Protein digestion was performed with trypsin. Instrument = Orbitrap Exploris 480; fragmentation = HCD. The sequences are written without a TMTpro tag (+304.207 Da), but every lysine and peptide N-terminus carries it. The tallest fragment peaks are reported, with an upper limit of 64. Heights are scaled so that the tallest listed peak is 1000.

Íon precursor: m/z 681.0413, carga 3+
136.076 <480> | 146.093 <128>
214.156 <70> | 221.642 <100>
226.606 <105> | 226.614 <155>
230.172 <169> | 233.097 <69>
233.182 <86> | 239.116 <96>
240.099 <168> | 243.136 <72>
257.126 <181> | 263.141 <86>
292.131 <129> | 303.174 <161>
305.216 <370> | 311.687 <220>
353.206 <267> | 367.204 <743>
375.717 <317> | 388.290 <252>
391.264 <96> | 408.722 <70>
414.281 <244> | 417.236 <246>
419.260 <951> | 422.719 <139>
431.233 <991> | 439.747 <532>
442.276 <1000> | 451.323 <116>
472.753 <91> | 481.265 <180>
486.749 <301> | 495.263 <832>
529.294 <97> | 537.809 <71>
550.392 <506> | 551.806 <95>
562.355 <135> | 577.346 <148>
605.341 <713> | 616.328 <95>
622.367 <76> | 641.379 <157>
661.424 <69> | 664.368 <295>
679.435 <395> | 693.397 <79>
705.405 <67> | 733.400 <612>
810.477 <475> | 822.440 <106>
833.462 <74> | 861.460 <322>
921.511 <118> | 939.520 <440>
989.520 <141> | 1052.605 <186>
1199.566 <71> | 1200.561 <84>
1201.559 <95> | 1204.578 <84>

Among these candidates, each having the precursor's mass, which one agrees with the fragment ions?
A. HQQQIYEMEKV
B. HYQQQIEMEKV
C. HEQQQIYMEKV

The answer is B. The number of matched b and y ions is 8 for A, 17 for B and 6 for C.

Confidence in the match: confident
Fragment annotation:
442.276 b1
431.233 b4²⁺
495.263 b5²⁺
367.204 b3²⁺
605.341 b2
733.400 b3
550.392 y2
136.076 imm. Y
810.477 y4
939.520 y5
679.435 y3
305.216 tag ion
861.460 b4
486.749 b5-NH3²⁺
414.281 a1
1052.605 y6
257.126 int QQ
303.174 b2²⁺
577.346 a2
989.520 b5
422.719 b4-NH3²⁺
562.355 int EK
292.131 int YQ
921.511 y5-H2O
822.440 int EMEK
221.642 b1²⁺
616.328 b7²⁺
551.806 b6²⁺
693.397 int MEK
833.462 a4
243.136 int IE
661.424 y3-H2O
705.405 a3